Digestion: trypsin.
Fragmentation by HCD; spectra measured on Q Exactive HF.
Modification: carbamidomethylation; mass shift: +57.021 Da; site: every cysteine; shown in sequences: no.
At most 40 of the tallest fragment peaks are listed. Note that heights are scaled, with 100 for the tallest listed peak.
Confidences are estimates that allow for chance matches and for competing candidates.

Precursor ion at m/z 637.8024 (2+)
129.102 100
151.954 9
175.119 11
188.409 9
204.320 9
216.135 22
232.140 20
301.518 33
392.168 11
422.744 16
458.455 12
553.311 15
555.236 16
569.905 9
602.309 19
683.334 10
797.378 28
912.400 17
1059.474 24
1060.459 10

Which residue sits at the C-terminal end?
Arginine, R.

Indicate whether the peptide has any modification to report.
None.

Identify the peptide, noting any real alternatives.
SKFDNKYGCR
Estimated probability: 99%
Alternative assignments: none

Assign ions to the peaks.
175.12 y1; 216.14 b2; 392.17 y3; 555.24 y4; 683.33 y5; 797.38 y6; 912.40 y7; 1059.47 y8

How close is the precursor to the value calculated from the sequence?
That is an error of +2.3 ppm, since the calculated m/z is 637.8010.

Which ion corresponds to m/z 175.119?
m/z 175.119 = y1; the last residue (R), charge 1+.